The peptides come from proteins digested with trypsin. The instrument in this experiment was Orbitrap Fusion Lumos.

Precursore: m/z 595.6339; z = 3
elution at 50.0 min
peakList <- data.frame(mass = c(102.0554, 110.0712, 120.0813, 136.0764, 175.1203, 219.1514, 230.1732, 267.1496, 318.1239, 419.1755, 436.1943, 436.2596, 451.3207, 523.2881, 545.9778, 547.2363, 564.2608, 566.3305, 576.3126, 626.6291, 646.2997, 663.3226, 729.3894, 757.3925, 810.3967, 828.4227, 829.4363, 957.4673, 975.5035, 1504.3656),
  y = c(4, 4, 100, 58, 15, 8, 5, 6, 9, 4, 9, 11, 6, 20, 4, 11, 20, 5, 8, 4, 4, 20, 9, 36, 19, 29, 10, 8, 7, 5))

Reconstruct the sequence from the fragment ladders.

In neutral form, the 3+ precursor at m/z 595.6339 has a mass of 1783.880 Da.

y ladder, read from the C-terminal end, beginning with water plus a proton (19.018):
y1 175.1203: +156.1025 = R
y3 436.1943: +261.0740 = a gap that fits C(+57.02) + T, or M(+15.99) + N (order open)
y4 564.2608: +128.0665 = Q
y5 663.3226: +99.0618 = V
y6 810.3967: +147.0741 = F
y7 957.4673: +147.0706 = F
Interval from the last y ion to the full peptide (MH+): 827.42 = an unresolved gap

In the b series, reading runs from the N-terminus and begins at a proton (1.007):
b1 436.2596: +435.2523 = M with the terminal +304.21
b2 523.2881: +87.0285 = S
b4 757.3925: +234.1044 = a gap that fits A + Y, or F + S, or H + P (order open)
b5 828.4227: +71.0302 = A
b6 975.5035: +147.0808 = F

These steps get as far as (tmtpro)-MS(234.1044 Da)AFFVQ(261.0740 Da)R, leaving the gaps open.

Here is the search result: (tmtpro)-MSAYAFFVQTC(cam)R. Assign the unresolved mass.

AY weighs 234.100, for the gap of 234.1044.
TC(cam) weighs 261.078, for the gap of 261.0740.
Calculated mass 1783.871 Da; observed 1783.880 Da.

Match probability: 0.99
Marked peaks: 120.0813 -> Imm-F, 136.0764 -> Imm-Y, 175.1203 -> y1, 318.1239 -> y2-NH3, 419.1755 -> y3-NH3, 436.1943 -> y3, 436.2596 -> b1, 523.2881 -> b2, 547.2363 -> y4-NH3, 564.2608 -> y4, 566.3305 -> a3, 576.3126 -> b3-H2O, 646.2997 -> y5-NH3, 663.3226 -> y5, 757.3925 -> b4, 810.3967 -> y6, 828.4227 -> b5, 957.4673 -> y7, 975.5035 -> b6